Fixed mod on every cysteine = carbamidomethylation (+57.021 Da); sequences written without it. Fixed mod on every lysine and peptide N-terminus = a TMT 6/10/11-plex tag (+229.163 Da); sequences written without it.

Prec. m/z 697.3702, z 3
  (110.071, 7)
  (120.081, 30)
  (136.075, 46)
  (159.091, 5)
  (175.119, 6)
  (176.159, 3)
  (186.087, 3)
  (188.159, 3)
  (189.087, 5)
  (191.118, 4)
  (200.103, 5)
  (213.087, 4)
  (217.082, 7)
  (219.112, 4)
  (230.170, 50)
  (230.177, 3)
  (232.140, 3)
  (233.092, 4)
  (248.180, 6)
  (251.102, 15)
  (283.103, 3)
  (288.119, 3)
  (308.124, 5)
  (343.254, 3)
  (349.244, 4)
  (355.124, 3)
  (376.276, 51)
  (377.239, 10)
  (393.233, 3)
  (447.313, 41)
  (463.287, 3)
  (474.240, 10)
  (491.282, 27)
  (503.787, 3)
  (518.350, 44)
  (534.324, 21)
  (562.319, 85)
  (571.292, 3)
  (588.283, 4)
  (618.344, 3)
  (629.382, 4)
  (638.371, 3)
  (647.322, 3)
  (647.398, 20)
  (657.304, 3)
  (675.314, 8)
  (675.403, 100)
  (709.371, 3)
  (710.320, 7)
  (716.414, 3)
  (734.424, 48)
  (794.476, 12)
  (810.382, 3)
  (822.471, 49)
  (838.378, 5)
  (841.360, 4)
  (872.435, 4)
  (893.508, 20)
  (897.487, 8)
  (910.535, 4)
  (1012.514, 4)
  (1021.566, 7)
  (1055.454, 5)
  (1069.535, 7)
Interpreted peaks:
ion	m/z
y(1)	376.276
y(2)	447.313
y(3)	518.350
y(4)	647.398
y(5)	734.424
y(6)	897.487
y(7)	1012.514
y(8)	1069.535
b(1)	377.239
b(2)	491.282
b(3)	562.319
b(4)	675.403
b(5)	822.471
b(6)	893.508
b(7)	1021.566
y(4)-H2O	629.382
y(5)-H2O	716.414
a(1)	349.244
a(2)	463.287
a(3)	534.324
a(5)	794.476
internal NA	186.087
internal SE-CO	189.087
internal FA-CO	191.118
internal AQ	200.103
internal SE	217.082
internal FA	219.112
internal YS-H2O	233.092
internal YS	251.102
internal SEA	288.119
immonium F	120.081
immonium Y	136.075
intact tag	230.170
Peptide call: FNALFAQGN[Deamidated]YSEAAK (0.99)
Modifications: deamidation on N9
Molecular formula: C90[13C]8H146N20[15N]2O28
Monoisotopic mass: 2089.0886 Da
Matched intensity: 85%
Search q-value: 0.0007
Observed mass: 2089.089 Da
Stretches of unproven order: none

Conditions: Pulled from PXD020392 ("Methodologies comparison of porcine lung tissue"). Source organism: Sus scrofa domesticus. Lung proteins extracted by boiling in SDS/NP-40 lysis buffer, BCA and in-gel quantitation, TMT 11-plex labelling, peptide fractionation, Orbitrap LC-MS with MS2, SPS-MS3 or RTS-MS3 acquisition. Sample details: material: lung tissue; tmt mix: control and hydrogen sulfide inhalation lung samples; fraction: fraction 4. The protease used was trypsin. The instrument in this experiment was Orbitrap Fusion Lumos; ions were fragmented by HCD.